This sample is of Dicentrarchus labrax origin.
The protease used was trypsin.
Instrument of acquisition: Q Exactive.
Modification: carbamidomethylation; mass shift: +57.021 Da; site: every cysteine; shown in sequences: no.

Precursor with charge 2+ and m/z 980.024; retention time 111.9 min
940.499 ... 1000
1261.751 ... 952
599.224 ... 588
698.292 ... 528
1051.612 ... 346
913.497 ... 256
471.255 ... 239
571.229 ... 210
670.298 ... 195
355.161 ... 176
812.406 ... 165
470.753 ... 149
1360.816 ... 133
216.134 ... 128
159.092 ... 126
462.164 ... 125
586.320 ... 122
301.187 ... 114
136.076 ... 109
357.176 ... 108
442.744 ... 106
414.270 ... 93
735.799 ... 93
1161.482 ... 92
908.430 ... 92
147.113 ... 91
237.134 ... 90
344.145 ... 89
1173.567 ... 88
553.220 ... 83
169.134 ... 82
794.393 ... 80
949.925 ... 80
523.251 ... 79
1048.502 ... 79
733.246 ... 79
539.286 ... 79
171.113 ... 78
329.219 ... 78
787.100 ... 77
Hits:
1. DMNTHVPLPGIVVGDIGPK, 90%
Mods: none
Calculated monoisotopic mass: 1958.0295 Da
Bonds covered: 8 of 18
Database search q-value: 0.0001
Taxon: Dicentrarchus labrax
Measured neutral mass: 1958.033 Da
Residues whose order the peaks leave open: D1-T4, P7-L8, P9-V13, G14-D15, G17-P18
Fragment matches:
940.499 ... 1000 <?>
1261.751 ... 952 <y13>
599.224 ... 588 <b5>
698.292 ... 528 <b6>
1051.612 ... 346 <y11>
913.497 ... 256 <y18-18(2+)>
471.255 ... 239 <?>
571.229 ... 210 <a5>
670.298 ... 195 <a6>
355.161 ... 176 <?>
812.406 ... 165 <?>
470.753 ... 149 <?>
1360.816 ... 133 <y14>
216.134 ... 128 <?>
159.092 ... 126 <?>
462.164 ... 125 <b4>
586.320 ... 122 <y6>
301.187 ... 114 <y3>
136.076 ... 109 <?>
357.176 ... 108 <?>
442.744 ... 106 <?>
414.270 ... 93 <y4>
735.799 ... 93 <?>
1161.482 ... 92 <?>
908.430 ... 92 <b8>
147.113 ... 91 <y1>
237.134 ... 90 <internal HV>
344.145 ... 89 <?>
1173.567 ... 88 <?>
553.220 ... 83 <?>
169.134 ... 82 <?>
794.393 ... 80 <?>
949.925 ... 80 <?>
523.251 ... 79 <?>
1048.502 ... 79 <?>
733.246 ... 79 <?>
539.286 ... 79 <?>
171.113 ... 78 <internal GI>
329.219 ... 78 <?>
787.100 ... 77 <?>